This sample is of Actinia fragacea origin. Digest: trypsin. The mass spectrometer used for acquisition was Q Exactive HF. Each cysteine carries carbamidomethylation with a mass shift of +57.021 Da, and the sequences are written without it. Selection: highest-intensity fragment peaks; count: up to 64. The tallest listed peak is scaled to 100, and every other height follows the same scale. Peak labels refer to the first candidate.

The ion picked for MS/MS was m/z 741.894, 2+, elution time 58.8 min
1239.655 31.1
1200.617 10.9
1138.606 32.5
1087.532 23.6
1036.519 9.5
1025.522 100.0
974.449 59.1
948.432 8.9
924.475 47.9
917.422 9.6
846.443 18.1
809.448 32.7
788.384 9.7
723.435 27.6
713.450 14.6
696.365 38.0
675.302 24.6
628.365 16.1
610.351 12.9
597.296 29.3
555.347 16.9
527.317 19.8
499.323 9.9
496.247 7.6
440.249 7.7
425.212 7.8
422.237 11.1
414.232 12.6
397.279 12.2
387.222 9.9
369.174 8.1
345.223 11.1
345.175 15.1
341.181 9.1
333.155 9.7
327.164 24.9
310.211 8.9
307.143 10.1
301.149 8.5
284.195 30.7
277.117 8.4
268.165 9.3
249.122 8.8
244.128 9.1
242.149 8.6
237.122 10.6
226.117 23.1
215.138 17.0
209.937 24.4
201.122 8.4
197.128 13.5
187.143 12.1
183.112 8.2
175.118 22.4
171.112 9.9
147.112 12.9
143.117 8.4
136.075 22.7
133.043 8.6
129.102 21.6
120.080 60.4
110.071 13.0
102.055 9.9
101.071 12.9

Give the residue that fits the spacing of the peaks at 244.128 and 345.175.
The gap equals 101.047 and corresponds to threonine (T), which has a residue mass of 101.048.

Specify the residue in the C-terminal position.
That is arginine (R).

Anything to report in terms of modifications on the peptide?
No, there is none to report.

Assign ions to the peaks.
[(175.118, "y1 +R"), (425.212, "y3 +SY"), (496.247, "y4 +A"), (597.296, "y5 +T"), (696.365, "y6 +V"), (809.448, "y7 +I"), (924.475, "y8 +D"), (1025.522, "y9 +T"), (1138.606, "y10 +L"), (1239.655, "y11 +T"), (244.128, "b3 +GSV"), (345.175, "b4 +T"), (226.117, "b3-H2O"), (327.164, "b4-H2O"), (440.249, "b5-H2O"), (136.075, "Y immonium")]

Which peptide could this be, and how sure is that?
GSVTLTDIVTASYR
Certainty: 99%

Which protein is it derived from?
L-serine deaminase (LOC116301684, A0A6P8IIX2, Actinia tenebrosa), residues 138 to 151.